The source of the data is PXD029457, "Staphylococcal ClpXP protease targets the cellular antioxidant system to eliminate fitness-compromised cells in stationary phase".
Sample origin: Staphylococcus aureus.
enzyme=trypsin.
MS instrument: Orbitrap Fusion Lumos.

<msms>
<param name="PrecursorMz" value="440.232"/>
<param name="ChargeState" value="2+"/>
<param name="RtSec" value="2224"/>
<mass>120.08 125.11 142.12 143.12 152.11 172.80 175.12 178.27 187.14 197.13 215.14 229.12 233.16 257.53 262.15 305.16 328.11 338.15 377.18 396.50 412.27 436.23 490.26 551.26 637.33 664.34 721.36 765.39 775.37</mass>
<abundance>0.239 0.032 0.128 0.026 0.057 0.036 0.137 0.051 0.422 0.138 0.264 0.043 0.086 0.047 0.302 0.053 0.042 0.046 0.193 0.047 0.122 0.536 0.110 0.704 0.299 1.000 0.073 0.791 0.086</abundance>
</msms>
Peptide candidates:
1. ELFIDSR [0.99]
Elemental formula: C39H62N10O13; Theoretical neutral mass: 878.4498 Da; Share of listed intensity explained: 25%; Bond coverage: 5 of 6; From protein: Global transcriptional regulator CodY (codY, P63843); Protein positions: 104-110; Neutral mass: 878.449 Da; Order not shown by the fragments: E1-L2
Peak identities: y2 at 262.15, y5 at 637.33, a2 at 215.14, imm(F) at 120.08, y3 at 377.18, y1 at 175.12, y4 at 490.26
Apparently also in the isolation window: LTIDNFR, 2+, precursor 439.74. Ions: y3 at 436.23, y4 at 551.26, y5 at 664.34, y6 at 765.39